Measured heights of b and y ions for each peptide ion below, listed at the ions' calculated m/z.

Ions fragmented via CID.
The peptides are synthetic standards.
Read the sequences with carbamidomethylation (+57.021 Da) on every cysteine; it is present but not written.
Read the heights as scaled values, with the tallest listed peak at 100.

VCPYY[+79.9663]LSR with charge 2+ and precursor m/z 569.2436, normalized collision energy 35
260.106 24 b2 | 262.151 1 y2 | 439.694 25 y6++ | 520.222 6 b4 | 618.265 1 y4 | 781.328 3 y5
876.336 4 b6 | 878.381 100 y6

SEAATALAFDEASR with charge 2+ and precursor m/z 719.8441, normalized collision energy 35
217.082 3 b2 | 262.151 8 y2 | 288.119 6 b3 | 333.188 8 y3 | 359.156 6 b4 | 460.204 6 b5
462.231 24 y4 | 531.241 15 b6 | 577.258 35 y5 | 611.807 6 y12++ | 644.325 28 b7 | 724.326 9 y6
795.363 100 y7 | 862.430 14 b9 | 908.447 64 y8 | 977.457 8 b10 | 979.484 32 y9 | 1080.532 24 y10
1106.500 5 b11 | 1151.569 7 y11 | 1177.537 13 b12 | 1222.606 6 y12 | 1264.569 5 b13

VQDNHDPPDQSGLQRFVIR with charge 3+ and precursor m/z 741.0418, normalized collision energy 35
534.340 1 y4 | 594.263 10 b5 | 602.352 36 y10++ | 659.865 14 y11++ | 690.441 1 y5 | 702.313 11 b13++
708.391 6 y12++ | 709.290 40 b6 | 756.918 100 y13++ | 806.343 1 b7 | 814.431 8 y14++ | 882.961 4 y15++
917.927 1 b16++ | 939.982 5 y16++ | 967.461 1 b17++ | 988.605 2 y8 | 997.496 10 y17++ | 1018.422 10 b9
1024.003 6 b18++

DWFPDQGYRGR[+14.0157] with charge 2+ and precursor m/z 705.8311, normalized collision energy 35
302.114 4 b2 | 375.704 29 y6++ | 449.182 1 b3 | 481.744 7 y8++ | 546.235 2 b4 | 555.278 4 y9++
622.342 1 y5 | 648.318 100 y10++ | 661.262 4 b5 | 750.401 5 y6 | 962.480 2 y8 | 1222.528 1 b10

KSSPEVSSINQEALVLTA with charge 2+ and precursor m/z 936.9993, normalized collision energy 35
403.255 4 y4 | 515.264 1 b10++ | 516.339 2 y5 | 529.262 5 b5 | 587.376 2 y6 | 628.330 13 b6
643.815 4 b12++ | 679.333 3 b13++ | 715.362 7 b7 | 716.419 5 y7 | 735.875 16 b14++ | 802.394 6 b8
841.952 73 b16++ | 844.477 6 y8 | 892.475 100 b17++ | 915.478 19 b9 | 958.520 3 y9 | 1029.521 3 b10
1071.604 6 y10 | 1157.580 5 b11 | 1158.636 5 y11 | 1245.668 5 y12 | 1286.622 5 b12 | 1344.737 2 y13
1357.659 11 b13 | 1470.743 13 b14 | 1569.812 18 b15 | 1570.832 14 y15 | 1682.896 1 b16

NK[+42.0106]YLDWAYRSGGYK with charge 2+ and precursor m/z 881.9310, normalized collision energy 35
285.156 16 b2 | 310.176 2 y2 | 367.198 3 y3 | 424.219 2 y4 | 448.219 24 b3 | 467.227 2 b7++
511.251 6 y5 | 544.270 7 y9++ | 548.759 1 b8++ | 561.303 7 b4 | 601.783 1 y10++ | 658.325 2 y11++
667.352 13 y6 | 670.325 3 b10++ | 676.330 22 b5 | 698.836 3 b11++ | 727.347 5 b12++ | 739.857 12 y12++
808.878 3 b13++ | 824.910 19 y13++ | 830.416 18 y7 | 862.409 5 b6 | 901.453 22 y8 | 933.446 3 b7
1087.532 100 y9 | 1096.510 2 b8 | 1202.559 34 y10 | 1252.611 12 b9 | 1315.643 23 y11 | 1339.643 6 b10
1396.664 5 b11 | 1453.686 7 b12 | 1478.706 24 y12 | 1616.749 8 b13

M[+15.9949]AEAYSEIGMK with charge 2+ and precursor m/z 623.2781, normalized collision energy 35
219.080 31 b2 | 278.153 2 y2 | 335.175 20 y3 | 348.122 38 b3 | 414.202 3 y7++ | 419.159 22 b4
448.259 19 y4 | 449.721 3 y8++ | 514.242 4 y9++ | 549.760 5 y10++ | 577.301 14 y5 | 582.223 32 b5
664.333 67 y6 | 669.255 3 b6 | 798.297 6 b7 | 827.397 79 y7 | 898.434 100 y8 | 911.382 9 b8
968.403 4 b9 | 1027.476 57 y9 | 1098.514 9 y10 | 1099.443 12 b10